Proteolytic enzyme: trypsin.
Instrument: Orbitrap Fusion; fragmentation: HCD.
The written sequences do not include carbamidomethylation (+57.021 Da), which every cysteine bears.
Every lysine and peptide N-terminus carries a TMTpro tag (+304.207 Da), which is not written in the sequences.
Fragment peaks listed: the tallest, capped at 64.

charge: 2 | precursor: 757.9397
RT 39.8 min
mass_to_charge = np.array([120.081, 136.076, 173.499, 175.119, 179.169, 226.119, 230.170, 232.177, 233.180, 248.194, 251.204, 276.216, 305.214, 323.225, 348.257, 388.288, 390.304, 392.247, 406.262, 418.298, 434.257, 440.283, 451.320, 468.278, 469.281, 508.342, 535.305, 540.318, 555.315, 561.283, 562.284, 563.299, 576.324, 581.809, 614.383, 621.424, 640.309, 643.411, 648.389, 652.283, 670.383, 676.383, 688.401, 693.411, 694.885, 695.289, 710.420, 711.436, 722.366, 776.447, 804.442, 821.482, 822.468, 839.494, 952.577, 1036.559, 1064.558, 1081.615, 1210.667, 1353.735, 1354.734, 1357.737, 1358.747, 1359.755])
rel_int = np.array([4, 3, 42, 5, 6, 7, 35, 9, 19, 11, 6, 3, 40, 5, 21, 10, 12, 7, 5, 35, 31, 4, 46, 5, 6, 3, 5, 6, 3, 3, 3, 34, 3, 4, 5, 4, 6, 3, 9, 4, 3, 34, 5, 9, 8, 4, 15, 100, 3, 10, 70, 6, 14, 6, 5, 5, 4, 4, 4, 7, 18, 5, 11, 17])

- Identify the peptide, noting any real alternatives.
  1) EELQPYK | very strong, 99%

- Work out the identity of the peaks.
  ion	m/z
Imm-Y	136.076
internal QP	226.119
whole tag	305.214
a1	406.262
b1	434.257
y1	451.320
y5-NH3++	468.278
a2	535.305
b2	563.299
y2	614.383
a3	648.389
b3	676.383
y3	711.436
a4	776.447
b4	804.442
y4-H2O	821.482
y4-NH3	822.468
y4	839.494
y5	952.577
a6	1036.559
b6	1064.558
y6	1081.615